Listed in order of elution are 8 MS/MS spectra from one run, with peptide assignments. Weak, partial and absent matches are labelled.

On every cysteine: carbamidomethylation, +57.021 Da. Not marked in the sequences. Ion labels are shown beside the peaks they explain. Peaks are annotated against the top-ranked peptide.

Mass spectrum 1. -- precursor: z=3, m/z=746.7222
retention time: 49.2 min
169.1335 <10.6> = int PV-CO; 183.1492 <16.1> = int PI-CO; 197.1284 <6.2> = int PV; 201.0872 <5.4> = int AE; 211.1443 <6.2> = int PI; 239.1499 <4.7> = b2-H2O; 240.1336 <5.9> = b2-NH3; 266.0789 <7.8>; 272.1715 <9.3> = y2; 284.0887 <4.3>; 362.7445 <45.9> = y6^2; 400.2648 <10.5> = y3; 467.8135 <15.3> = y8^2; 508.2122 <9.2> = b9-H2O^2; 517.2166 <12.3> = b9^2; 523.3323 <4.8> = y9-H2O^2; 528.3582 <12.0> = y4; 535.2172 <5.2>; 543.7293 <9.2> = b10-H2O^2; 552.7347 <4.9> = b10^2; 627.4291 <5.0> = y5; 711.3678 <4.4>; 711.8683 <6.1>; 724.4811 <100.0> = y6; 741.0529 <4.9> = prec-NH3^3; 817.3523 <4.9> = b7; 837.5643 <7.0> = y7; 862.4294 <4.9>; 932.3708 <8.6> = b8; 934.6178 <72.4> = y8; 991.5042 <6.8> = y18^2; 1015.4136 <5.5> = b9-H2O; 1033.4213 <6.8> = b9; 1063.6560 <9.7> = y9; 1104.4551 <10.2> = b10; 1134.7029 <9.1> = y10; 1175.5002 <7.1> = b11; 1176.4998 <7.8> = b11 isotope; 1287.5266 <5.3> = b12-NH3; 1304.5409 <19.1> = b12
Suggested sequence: KQEEGNMDTAAEPIPVKKPR (confidence 99%)
Molecular formula: C95H160N28O32S
Calculated monoisotopic mass: 2237.1474 Da
Protein match: Nuclear autoantigenic sperm protein (NEMVEDRAFT_v1g245662, A7SJG6)
Species: Nematostella vectensis
Observed mass: 2237.145 Da
Residues whose order the peaks leave open: K1-Q2, E3-M7, P19-R20

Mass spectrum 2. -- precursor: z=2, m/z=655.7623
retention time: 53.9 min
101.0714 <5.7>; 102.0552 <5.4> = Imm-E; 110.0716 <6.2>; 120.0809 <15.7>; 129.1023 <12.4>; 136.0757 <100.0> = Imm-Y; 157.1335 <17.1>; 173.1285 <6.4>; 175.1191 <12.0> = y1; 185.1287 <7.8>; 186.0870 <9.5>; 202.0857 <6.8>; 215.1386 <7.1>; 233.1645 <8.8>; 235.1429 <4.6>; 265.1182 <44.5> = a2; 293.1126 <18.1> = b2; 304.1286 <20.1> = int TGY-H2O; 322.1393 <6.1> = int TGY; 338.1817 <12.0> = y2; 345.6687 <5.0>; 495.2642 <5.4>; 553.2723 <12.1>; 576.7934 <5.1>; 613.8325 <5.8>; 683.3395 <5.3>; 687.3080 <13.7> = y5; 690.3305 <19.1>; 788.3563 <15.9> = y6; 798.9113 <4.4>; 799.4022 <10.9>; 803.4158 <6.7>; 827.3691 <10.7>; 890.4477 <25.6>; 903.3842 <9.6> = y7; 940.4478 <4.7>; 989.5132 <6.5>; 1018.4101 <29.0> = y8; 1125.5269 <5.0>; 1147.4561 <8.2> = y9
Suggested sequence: YEDDTGYEYR (confidence 99%)
Molecular formula: C57H75N13O23
Calculated monoisotopic mass: 1309.5099 Da
Protein match: Cyclin-dependent kinases regulatory subunit (NEMVEDRAFT_v1g240356, A7RSA5)
Species: Nematostella vectensis
Observed mass: 1309.510 Da
Residues whose order the peaks leave open: G6-E8

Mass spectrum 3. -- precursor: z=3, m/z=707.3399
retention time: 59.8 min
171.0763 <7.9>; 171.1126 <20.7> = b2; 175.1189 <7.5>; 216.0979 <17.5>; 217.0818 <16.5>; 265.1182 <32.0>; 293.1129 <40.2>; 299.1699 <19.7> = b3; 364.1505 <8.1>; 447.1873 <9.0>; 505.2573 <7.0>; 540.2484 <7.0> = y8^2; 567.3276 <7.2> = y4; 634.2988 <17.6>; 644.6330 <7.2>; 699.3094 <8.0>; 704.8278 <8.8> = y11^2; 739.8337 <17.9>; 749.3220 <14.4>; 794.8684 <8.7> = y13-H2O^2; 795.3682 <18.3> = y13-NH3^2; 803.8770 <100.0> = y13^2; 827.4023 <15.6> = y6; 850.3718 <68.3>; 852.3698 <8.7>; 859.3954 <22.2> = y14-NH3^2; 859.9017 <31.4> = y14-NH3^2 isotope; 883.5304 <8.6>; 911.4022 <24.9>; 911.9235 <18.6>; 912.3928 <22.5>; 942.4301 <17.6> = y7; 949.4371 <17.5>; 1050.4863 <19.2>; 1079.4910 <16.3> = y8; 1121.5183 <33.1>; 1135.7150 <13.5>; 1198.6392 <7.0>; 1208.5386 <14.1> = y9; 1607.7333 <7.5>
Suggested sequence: LGQSQPTSLEHDMETYRK (confidence 99%)
Molecular formula: C89H142N26O32S
Calculated monoisotopic mass: 2119.0004 Da
Protein match: transketolase (NEMVEDRAFT_v1g162417, A7RT86)
Species: Nematostella vectensis
Observed mass: 2118.998 Da
Residues whose order the peaks leave open: L1-G2, S4-Q5, P6-T7, S8-L9, M13-E14, T15-K18

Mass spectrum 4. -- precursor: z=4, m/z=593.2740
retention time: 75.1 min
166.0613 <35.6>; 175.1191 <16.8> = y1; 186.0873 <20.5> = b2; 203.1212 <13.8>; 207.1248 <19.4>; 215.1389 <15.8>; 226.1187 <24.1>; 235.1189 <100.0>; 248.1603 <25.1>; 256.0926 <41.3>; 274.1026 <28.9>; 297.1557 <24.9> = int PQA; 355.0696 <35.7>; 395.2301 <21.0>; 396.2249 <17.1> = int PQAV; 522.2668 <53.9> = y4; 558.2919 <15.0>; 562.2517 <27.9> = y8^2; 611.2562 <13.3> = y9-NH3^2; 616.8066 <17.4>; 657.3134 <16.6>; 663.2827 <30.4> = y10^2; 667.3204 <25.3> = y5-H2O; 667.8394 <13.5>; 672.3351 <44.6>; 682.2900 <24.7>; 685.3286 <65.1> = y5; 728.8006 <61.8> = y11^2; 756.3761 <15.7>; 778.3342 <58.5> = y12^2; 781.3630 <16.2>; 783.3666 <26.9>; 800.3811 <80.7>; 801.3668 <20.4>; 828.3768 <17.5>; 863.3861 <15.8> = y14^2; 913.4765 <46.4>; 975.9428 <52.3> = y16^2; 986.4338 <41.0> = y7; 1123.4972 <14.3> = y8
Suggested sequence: NAPHPQAVVMSDHWDYPYSR (confidence 99%)
Molecular formula: C106H148N30O31S
Calculated monoisotopic mass: 2369.0647 Da
Protein match: glycine dehydrogenase (aminomethyl-transferring) (NEMVEDRAFT_v1g173380, A7SR35)
Species: Nematostella vectensis
Observed mass: 2369.067 Da
Residues whose order the peaks leave open: N1-A2, P3-H4, P5-Q6, A7-V8, S11-D12, W14-D15, P17-S19

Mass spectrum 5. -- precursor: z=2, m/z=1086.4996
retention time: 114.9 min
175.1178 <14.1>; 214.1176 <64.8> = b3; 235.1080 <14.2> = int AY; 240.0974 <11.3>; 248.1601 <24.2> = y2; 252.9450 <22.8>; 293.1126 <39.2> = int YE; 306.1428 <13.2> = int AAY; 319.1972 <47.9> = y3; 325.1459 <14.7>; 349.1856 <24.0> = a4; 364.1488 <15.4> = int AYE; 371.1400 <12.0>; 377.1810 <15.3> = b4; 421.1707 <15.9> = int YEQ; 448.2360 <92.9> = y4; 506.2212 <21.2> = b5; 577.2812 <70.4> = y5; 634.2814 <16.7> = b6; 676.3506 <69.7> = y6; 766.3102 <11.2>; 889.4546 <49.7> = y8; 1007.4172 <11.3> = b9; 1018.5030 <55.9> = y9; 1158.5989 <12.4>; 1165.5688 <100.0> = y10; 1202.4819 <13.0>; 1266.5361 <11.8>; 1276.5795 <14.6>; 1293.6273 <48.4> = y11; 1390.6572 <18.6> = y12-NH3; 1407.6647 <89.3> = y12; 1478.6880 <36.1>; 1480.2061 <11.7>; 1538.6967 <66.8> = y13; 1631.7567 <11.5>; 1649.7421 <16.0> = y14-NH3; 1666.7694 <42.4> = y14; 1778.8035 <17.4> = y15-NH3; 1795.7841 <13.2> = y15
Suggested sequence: AAAYEQMNQFENVVEEATK (confidence 99%)
Molecular formula: C93H142N24O34S
Calculated monoisotopic mass: 2170.9841 Da
Protein match: Mitochondrial import receptor subunit TOM70 (NEMVEDRAFT_v1g234457, A7RTM1)
Species: Nematostella vectensis
Observed mass: 2170.985 Da
Residues whose order the peaks leave open: N12-V13, T18-K19

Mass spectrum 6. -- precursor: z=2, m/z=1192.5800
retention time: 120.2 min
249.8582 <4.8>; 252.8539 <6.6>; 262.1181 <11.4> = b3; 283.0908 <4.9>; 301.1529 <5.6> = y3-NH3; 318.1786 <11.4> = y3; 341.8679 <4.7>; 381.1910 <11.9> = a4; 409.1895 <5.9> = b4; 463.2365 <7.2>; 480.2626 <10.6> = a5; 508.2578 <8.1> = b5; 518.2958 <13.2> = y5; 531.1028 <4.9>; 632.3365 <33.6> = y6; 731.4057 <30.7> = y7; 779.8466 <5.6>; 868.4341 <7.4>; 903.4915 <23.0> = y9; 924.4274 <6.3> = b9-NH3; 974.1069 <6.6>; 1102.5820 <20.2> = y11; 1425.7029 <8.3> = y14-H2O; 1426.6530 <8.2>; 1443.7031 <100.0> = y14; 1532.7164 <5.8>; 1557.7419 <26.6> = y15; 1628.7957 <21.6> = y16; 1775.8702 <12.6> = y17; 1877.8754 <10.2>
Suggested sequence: GFGFVTFANPEDAQTAVNSLNGK (confidence 99%)
Molecular formula: C106H158N28O35
Calculated monoisotopic mass: 2383.1444 Da
Protein match: RRM domain-containing protein (NEMVEDRAFT_v1g246171, A7SMA7)
Species: Nematostella vectensis
Observed mass: 2383.145 Da
Residues whose order the peaks leave open: G1-G3, P10-D12, A13-Q14, T15-A16, S19-L20, N21-K23

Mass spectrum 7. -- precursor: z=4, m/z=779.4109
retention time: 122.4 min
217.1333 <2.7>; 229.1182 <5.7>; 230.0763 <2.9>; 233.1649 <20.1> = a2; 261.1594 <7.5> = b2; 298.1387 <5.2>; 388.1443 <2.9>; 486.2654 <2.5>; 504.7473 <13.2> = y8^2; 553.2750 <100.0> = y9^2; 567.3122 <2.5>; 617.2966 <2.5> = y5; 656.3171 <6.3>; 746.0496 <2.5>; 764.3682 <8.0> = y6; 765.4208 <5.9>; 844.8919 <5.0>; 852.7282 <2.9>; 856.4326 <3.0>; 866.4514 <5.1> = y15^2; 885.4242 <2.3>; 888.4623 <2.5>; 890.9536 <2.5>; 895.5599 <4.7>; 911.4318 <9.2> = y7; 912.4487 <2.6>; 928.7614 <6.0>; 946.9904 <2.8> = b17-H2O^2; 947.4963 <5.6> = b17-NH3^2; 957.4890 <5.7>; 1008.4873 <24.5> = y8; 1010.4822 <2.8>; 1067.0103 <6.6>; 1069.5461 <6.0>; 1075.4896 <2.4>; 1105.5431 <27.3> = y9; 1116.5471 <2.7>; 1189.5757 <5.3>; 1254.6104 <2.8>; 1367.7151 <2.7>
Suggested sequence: FIGEQFADHPIKDVVLTVPPFFNQAER (confidence 90%)
Molecular formula: C146H216N36O40
Calculated monoisotopic mass: 3113.5975 Da
Protein match: Hypoxia up-regulated protein 1 (NEMVEDRAFT_v1g172038, A7SM46)
Species: Nematostella vectensis
Observed mass: 3113.614 Da
Residues whose order the peaks leave open: F1-I2, G3-K12, D13-V18, N23-R27

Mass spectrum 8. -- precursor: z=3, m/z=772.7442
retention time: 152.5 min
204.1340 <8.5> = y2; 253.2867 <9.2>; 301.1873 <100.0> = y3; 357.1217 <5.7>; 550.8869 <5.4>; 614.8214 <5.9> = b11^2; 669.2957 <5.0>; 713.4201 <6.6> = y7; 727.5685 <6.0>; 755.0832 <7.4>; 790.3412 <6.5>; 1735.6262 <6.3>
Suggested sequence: VQDDKVLLGMEEFVAELVPGK (confidence 60%)
Observed mass: 2315.211 Da

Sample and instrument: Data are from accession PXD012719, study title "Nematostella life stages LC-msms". Material from Nematostella vectensis was analysed. For digestion, trypsin was used. Instrument: Q Exactive (fragmentation by HCD).